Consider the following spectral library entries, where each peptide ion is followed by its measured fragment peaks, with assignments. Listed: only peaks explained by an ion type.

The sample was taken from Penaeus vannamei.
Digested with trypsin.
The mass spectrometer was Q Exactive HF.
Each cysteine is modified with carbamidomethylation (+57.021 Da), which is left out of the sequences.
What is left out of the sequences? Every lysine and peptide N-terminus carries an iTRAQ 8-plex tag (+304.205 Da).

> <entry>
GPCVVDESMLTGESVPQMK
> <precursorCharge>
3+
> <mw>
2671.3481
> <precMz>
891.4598
peak 104.053 I=18 (immonium M)
peak 159.077 I=7 (int(TG))
peak 215.139 I=7 (int(LT))
peak 226.118 I=15 (int(PQ))
peak 245.075 I=4 (int(DE))
peak 288.118 I=5 (int(TGE))
peak 305.209 I=14 (intact tag)
peak 362.232 I=12 (b1)
peak 404.235 I=20 (y4 2+)
peak 451.315 I=26 (y1)
peak 582.356 I=20 (y2)
peak 619.313 I=4 (b3)
peak 710.419 I=4 (y3)
peak 718.382 I=18 (b4)
peak 807.468 I=100 (y4)
peak 817.453 I=23 (b5)
peak 906.535 I=5 (y5)
peak 932.480 I=14 (b6)
peak 993.577 I=5 (y6)
peak 1061.523 I=10 (b7)
peak 1130.546 I=19 (b8-H2O)
peak 1148.552 I=16 (b8)
peak 1261.586 I=6 (b9-H2O)
peak 1279.594 I=17 (b9)
peak 1392.675 I=9 (b10)
Chance of being right: 99%

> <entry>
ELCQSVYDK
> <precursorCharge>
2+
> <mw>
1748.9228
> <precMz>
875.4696
peak 136.076 I=23 (immonium Y)
peak 434.251 I=65 (b1)
peak 451.314 I=100 (y1)
peak 547.340 I=21 (b2)
peak 566.348 I=15 (y2)
peak 707.365 I=15 (b3)
peak 729.412 I=14 (y3)
peak 835.427 I=17 (b4)
peak 866.960 I=15 (precursor-NH3 2+)
peak 1021.515 I=15 (b6)
peak 1299.619 I=19 (b8)
peak 1316.674 I=15 (y8)
Chance of being right: 99%

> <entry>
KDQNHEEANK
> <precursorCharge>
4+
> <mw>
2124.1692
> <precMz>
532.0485
peak 110.071 I=100 (immonium H)
peak 305.211 I=26 (intact tag)
peak 411.236 I=21 (b5 3+)
peak 426.772 I=24 (b2 2+)
peak 451.318 I=35 (y1)
peak 454.249 I=30 (b6 3+)
peak 481.804 I=14 (b3-H2O 2+)
peak 497.266 I=27 (b7 3+)
peak 520.941 I=13 (b8 3+)
peak 527.789 I=15 (precursor-NH3 4+)
peak 528.037 I=14 (precursor-NH3 4+ isotope)
peak 547.823 I=54 (b4 2+)
peak 565.364 I=17 (y2)
peak 616.355 I=16 (b5 2+)
peak 636.408 I=17 (y3)
peak 765.437 I=18 (y4)
Chance of being right: 99%

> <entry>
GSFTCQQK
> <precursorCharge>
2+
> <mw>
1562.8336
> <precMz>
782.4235
peak 101.071 I=13 (immonium Q)
peak 305.209 I=42 (intact tag)
peak 362.231 I=100 (b1)
peak 421.267 I=10 (a2)
peak 431.253 I=21 (b2-H2O)
peak 449.266 I=33 (b2)
peak 451.315 I=77 (y1)
peak 562.346 I=15 (y2-NH3)
peak 568.337 I=18 (a3)
peak 578.324 I=11 (b3-H2O)
peak 579.374 I=13 (y2)
peak 596.333 I=41 (b3)
peak 679.366 I=23 (b4-H2O)
peak 690.416 I=10 (y3-NH3)
peak 697.380 I=33 (b4)
peak 773.410 I=16 (precursor-H2O 2+)
peak 773.907 I=26 (precursor-NH3 2+)
peak 867.465 I=19 (y4)
peak 968.511 I=12 (y5)
peak 985.472 I=32 (b6)
peak 1113.521 I=30 (b7)
peak 1115.564 I=15 (y6)
peak 1202.592 I=10 (y7)
Chance of being right: 99%